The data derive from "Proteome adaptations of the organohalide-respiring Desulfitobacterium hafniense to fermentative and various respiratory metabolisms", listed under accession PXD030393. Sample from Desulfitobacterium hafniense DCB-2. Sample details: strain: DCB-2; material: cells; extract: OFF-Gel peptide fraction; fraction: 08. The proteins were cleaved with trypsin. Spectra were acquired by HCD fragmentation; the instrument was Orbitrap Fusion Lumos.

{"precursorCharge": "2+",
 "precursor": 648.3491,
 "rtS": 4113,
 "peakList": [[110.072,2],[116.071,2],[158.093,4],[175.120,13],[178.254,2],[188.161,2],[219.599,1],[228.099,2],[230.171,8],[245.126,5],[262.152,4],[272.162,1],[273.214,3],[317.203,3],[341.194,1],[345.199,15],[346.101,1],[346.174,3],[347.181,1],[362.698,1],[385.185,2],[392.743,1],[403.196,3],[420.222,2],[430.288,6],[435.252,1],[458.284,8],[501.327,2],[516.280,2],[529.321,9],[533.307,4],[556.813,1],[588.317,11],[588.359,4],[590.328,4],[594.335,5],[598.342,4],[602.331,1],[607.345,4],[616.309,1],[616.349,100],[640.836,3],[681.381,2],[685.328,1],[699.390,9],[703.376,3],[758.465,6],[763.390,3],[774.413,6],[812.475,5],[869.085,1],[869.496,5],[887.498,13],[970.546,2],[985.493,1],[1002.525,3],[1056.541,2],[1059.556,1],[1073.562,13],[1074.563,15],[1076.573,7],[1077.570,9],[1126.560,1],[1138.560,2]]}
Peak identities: y1 (175.120) | y2 (262.152) | y4 (420.222) | y5 (533.307) | b1 (345.199) | b2 (458.284) | b3 (529.321) | b4 (616.349) | b5 (763.390) | y1-NH3 (158.093) | y2-NH3 (245.126) | y3-NH3 (346.174) | y4-NH3 (403.196) | y5-NH3 (516.280) | y7-CH4SO (703.376) | y8-CH4SO (774.413) | y9-CH4SO (887.498) | b4-H2O (598.342) | b5-CH4SO (699.390) | b6-CH4SO (812.475) | b7-CH4SO (869.496) | b8-CH4SO (970.546) | a1 (317.203) | a2 (430.288) | a3 (501.327) | a4 (588.359) | int LAS (272.162) | whole tag (230.171)
Plausible peptides:
- [TMT6plex]-DLASM[Oxidation]IGTSR | confident
Mods: a TMT 6/10/11-plex tag on the N-terminus and oxidation on M5; Chemical formula: C50[13C]4H95N14[15N]O19S; Calculated monoisotopic mass: 1294.6754 Da; Precursor error: +6.4 ppm; Cleavages seen: 8 of 9; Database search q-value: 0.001; Taxon: Desulfitobacterium hafniense; Neutral mass: 1294.684 Da; Order taken from the database: G7-T8